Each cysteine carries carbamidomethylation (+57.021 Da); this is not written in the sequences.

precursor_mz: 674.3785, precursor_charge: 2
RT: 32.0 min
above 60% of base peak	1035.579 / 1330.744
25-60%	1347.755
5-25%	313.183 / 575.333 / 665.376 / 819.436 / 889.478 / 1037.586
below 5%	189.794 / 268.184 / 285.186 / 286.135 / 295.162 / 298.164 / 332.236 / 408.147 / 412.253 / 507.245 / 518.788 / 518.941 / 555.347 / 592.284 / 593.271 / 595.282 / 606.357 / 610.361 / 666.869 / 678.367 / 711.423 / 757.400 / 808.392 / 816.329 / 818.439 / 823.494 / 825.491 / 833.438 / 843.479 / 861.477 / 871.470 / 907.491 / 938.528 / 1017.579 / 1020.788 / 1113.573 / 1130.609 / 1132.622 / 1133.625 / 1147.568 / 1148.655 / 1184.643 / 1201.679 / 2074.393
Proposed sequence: QAIPDLHELLAK (99%)
Modified residues: none
Calculated monoisotopic mass: 1346.7558 Da
Matched intensity: 52%
Bonds covered: 7 of 11
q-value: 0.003
Organism: Periconia digitata
Precursor neutral mass: 1346.742 Da
Peptide ends: one end was not made by the enzyme
Residues whose order the peaks leave open: L6-L10
Fragment matches:
m/z 823.494: y7
m/z 412.253: y7^2
m/z 938.528: y8
m/z 1035.579: y9
m/z 1148.655: y10
m/z 610.361: y11^2
m/z 313.183: b3
m/z 1130.609: b10
m/z 1201.679: b11
m/z 555.347: y5-H2O
m/z 1017.579: y9-H2O
m/z 507.245: b5-H2O
m/z 757.400: b7-H2O
m/z 1113.573: b10-NH3
m/z 1184.643: b11-NH3
m/z 285.186: a3
m/z 665.376: precursor-H2O^2
m/z 1347.755: precursor

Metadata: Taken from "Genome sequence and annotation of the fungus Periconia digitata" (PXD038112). The specimen is from Periconia digitata. Experimental condition: strain: Y3 (CNCM I-4278); material: mycelium. The peptides come from proteins digested with trypsin. Acquisition was done on timsTOF Pro.